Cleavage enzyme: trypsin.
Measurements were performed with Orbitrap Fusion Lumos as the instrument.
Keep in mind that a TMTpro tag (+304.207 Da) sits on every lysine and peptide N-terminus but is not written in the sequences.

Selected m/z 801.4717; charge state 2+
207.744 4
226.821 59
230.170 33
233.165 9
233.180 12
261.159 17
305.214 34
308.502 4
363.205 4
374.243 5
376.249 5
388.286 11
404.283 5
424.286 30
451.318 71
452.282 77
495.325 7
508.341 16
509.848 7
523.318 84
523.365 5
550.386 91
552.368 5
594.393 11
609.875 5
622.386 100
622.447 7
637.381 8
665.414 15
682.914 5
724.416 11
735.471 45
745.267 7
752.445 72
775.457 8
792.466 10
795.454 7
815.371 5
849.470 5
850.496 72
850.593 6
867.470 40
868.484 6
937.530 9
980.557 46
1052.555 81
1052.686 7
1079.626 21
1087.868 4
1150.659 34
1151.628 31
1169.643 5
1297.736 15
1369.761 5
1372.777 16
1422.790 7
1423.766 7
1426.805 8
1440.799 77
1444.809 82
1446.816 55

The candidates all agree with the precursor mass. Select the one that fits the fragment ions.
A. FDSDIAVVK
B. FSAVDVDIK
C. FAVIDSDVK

Option C, FAVIDSDVK. Ion matches (b and y): 6 for A, 4 for B and 16 for C.

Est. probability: 99%
Fragment assignments:
305.214,intact tag
424.286,a1
451.318,y1
452.282,b1
495.325,a2
523.318,b2
550.386,y2
594.393,a3
622.386,b3
665.414,y3
735.471,b4
752.445,y4
792.466,parent-H2O++
850.496,b5
867.470,y5
937.530,b6
980.557,y6
1052.555,b7
1079.626,y7
1150.659,y8
1151.628,b8